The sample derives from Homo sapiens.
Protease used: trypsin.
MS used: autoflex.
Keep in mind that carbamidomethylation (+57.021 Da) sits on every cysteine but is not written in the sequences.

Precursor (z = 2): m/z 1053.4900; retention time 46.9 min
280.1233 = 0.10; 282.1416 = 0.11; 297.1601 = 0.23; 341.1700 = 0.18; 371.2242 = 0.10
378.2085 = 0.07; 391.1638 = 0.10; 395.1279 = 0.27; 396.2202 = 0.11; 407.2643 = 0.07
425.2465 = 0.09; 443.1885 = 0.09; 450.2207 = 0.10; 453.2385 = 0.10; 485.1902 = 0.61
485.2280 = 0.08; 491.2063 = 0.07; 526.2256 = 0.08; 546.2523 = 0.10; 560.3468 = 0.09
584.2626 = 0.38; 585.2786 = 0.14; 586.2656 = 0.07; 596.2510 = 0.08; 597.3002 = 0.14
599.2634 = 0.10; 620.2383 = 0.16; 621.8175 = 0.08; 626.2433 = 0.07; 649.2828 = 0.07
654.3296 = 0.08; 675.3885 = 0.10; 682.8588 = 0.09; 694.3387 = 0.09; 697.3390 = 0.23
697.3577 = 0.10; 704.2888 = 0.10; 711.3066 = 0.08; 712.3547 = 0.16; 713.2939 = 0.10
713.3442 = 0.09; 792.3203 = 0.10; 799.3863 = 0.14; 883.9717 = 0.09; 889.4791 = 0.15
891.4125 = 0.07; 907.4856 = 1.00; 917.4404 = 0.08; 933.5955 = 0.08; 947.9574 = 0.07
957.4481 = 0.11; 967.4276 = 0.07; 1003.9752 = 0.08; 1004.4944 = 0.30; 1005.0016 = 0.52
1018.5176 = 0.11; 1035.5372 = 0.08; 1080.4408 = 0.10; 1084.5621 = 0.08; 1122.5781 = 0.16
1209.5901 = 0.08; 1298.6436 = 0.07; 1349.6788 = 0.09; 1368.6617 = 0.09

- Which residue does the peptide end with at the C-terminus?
  Valine, V.

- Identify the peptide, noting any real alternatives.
  INS(ph)VGSTASSSQPLLVHDDV
Estimated probability: 95%
Alternative assignments: none in contention

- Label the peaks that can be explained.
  {"297.1601": "b3-H3PO4", "395.1279": "b3", "396.2202": "b4-H3PO4", "453.2385": "b5-H3PO4", "485.1902": "y4", "560.3468": "int(PLLVH)", "584.2626": "y5", "620.2383": "b6-H2O", "697.3577": "y6", "712.3547": "b8-H3PO4", "792.3203": "b8-H2O", "799.3863": "b9-H3PO4", "889.4791": "y8-H2O", "907.4856": "y8", "947.9574": "y19-H3PO4(2+)", "1004.4944": "parent-H3PO4(2+)", "1005.0016": "parent-H3PO4(2+) M+1", "1018.5176": "y9-NH3", "1035.5372": "y9", "1122.5781": "y10", "1209.5901": "y11", "1349.6788": "y13-H2O"}

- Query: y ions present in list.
  y4, y5, y6, y8, y9, y10 and y11.

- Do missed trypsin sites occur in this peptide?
  Zero.

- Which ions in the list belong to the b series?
  b3.